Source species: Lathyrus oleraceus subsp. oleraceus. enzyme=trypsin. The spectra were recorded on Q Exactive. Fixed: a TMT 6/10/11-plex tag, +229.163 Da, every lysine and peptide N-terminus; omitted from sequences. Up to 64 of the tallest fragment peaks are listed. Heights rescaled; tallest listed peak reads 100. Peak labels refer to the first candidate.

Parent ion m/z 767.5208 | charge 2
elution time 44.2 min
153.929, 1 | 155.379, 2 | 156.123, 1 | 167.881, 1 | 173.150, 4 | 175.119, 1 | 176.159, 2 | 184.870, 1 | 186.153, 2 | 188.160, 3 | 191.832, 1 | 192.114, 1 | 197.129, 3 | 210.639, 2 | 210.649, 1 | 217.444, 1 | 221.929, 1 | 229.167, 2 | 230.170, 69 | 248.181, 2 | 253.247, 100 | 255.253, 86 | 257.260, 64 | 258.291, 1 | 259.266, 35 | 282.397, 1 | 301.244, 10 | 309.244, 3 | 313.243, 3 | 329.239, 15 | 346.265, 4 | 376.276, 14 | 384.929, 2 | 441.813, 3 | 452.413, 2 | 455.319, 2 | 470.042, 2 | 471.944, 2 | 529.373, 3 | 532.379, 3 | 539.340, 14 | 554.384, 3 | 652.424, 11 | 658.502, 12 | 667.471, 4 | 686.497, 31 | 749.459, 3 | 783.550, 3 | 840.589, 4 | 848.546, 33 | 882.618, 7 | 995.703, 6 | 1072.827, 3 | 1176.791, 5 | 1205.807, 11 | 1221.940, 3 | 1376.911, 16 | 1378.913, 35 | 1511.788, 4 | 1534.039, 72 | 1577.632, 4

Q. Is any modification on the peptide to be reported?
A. No, there is none to report.

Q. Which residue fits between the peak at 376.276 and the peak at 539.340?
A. The gap equals 163.064 and corresponds to tyrosine (Y), which has a residue mass of 163.063.

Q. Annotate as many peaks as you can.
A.
1534.039,prec+
230.170,whole tag
848.546,y(5)+
686.497,b(2)+
329.239,b(1)+
376.276,y(1)+
539.340,y(2)+
658.502,a(2)+
1205.807,y(6)+
652.424,y(3)+
301.244,a(1)+
882.618,b(4)+
995.703,b(5)+
667.471,int(KPVI)
783.550,b(3)+
554.384,int(KPV)
441.813,b(4)++

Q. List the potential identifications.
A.
1. VKPVIYK [secure]

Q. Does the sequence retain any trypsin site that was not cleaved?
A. No missed sites.

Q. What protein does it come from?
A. Enoyl reductase (ER) domain-containing protein (KIW84_015518, A0A9D5BR15, Pisum sativum), residues 311 to 317.